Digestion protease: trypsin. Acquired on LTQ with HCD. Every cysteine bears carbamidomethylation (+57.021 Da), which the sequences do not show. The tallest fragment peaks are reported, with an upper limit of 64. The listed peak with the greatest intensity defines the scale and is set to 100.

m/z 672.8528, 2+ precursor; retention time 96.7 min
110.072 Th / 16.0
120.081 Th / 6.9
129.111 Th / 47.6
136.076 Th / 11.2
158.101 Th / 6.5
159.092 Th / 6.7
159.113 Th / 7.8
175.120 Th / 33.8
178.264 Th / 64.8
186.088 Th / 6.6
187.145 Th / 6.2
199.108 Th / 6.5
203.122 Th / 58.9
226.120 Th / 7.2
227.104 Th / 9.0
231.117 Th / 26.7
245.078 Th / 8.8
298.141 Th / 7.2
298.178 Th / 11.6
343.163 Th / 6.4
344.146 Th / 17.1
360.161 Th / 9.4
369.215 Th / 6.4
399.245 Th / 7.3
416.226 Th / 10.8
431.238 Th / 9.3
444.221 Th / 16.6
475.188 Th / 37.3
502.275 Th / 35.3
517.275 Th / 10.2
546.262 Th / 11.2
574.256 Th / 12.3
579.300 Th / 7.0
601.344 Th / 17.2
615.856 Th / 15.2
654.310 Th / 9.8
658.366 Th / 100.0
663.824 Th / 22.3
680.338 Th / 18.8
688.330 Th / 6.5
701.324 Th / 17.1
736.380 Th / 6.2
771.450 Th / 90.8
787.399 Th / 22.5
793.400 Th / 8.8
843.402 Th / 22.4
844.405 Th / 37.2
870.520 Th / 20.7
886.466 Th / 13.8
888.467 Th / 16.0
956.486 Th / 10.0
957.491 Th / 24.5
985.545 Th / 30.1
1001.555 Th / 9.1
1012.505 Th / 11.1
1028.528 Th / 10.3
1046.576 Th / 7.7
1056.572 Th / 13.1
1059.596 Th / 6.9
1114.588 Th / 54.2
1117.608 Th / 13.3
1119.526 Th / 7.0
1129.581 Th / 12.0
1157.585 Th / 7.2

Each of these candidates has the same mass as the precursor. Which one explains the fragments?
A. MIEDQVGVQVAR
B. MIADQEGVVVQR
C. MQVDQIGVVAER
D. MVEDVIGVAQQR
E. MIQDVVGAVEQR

MVEDVIGVAQQR, option D. In terms of matched b and y ions, the counts are 1 for A, 1 for B, 1 for C, 13 for D and 1 for E.

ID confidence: 99%
Explained peaks: 175.120 = y1 | 203.122 = a2 | 231.117 = b2 | 245.078 = int. ED | 344.146 = int. VED | 360.161 = b3 | 431.238 = y3 | 475.188 = b4 | 502.275 = y4 | 546.262 = a5 | 574.256 = b5 | 601.344 = y5 | 658.366 = y6 | 771.450 = y7 | 870.520 = y8 | 985.545 = y9 | 1114.588 = y10